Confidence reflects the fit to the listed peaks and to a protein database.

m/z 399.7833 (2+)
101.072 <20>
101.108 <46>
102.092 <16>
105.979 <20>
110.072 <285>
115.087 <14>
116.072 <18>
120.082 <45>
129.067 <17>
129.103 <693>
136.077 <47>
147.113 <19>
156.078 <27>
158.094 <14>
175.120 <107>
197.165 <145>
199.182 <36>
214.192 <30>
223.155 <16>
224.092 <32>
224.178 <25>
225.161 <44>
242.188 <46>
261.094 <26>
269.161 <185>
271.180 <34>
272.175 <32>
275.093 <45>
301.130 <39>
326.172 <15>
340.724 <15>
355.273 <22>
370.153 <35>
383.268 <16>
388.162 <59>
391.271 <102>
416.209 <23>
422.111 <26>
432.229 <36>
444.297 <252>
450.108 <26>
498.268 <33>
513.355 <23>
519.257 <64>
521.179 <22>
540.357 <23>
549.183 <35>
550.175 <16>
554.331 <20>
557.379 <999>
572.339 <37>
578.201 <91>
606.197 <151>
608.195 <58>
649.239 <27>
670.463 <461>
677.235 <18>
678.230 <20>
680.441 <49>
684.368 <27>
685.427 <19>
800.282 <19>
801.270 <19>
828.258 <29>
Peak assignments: 175.120 y1 | 444.297 y4 | 557.379 y5 | 670.463 y6 | 242.188 b2 | 355.273 b3 | 158.094 y1-17 | 271.180 y2-17 | 540.357 y5-17 | 224.178 b2-18 | 225.161 b2-17 | 101.108 a1 | 214.192 a2 | 391.271 parent-17^2 | 383.268 int ILGV
Best candidate: KILGVIR
Probability: 60%

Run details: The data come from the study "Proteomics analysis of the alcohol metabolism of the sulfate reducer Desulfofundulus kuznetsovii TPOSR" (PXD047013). The sample was obtained from Desulfofundulus sp. TPOSR. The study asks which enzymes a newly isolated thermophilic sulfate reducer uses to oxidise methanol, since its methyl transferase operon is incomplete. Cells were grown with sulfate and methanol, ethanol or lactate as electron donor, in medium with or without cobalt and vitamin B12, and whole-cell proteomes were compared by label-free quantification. Sample conditions: strain: TPOSR (DSM 110707); genome: GCF_011393055.1; material: cells; treatment: lactate (20 mM) as electron donor; time: mid-exponential phase. Protease: trypsin. MS2 spectra: HCD, acquired on Orbitrap Exploris 480.